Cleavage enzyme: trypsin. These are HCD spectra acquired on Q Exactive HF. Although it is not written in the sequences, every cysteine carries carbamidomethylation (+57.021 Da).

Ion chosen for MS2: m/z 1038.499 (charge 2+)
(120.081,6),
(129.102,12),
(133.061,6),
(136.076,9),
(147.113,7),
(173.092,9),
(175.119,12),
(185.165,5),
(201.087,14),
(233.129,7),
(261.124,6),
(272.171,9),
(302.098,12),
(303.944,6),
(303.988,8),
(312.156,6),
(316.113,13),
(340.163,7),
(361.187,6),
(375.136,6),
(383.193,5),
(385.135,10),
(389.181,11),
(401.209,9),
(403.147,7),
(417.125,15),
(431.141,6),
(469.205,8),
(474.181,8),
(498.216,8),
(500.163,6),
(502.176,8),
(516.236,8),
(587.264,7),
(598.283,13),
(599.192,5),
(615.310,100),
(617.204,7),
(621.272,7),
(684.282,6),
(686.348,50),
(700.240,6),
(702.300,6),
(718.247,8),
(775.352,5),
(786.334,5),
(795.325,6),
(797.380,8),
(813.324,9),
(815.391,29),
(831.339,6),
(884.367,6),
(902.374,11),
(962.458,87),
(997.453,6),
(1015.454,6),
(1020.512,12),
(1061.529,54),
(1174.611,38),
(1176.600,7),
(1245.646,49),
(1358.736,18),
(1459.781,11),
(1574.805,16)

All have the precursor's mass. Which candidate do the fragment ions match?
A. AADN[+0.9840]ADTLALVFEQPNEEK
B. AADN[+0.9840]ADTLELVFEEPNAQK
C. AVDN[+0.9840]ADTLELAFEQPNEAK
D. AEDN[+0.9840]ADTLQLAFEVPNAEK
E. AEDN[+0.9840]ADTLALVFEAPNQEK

The answer is E, AEDN[+0.9840]ADTLALVFEAPNQEK. Tally of matched b and y ions: 1 for A, 8 for B, 4 for C, 12 for D and 20 for E.

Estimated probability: 0.99
Peak annotations: immonium F 120.081 | y1-H2O 129.102 | y1 147.113 | a2 173.092 | b2 201.087 | internal DN[+0.9840]A 302.098 | b3 316.113 | internal PNQ 340.163 | a4 403.147 | internal DN[+0.9840]AD 417.125 | b4 431.141 | internal PNQE 469.205 | a5 474.181 | b5 502.176 | y5-NH3 598.283 | b6-H2O 599.192 | y5 615.310 | b6 617.204 | y6 686.348 | b7-H2O 700.240 | b7 718.247 | y7-H2O 797.380 | b8-H2O 813.324 | y7 815.391 | b8 831.339 | b9-H2O 884.367 | b9 902.374 | y8 962.458 | b10-H2O 997.453 | b10 1015.454 | y9 1061.529 | y10 1174.611 | y11 1245.646 | y12 1358.736 | y13 1459.781 | y14 1574.805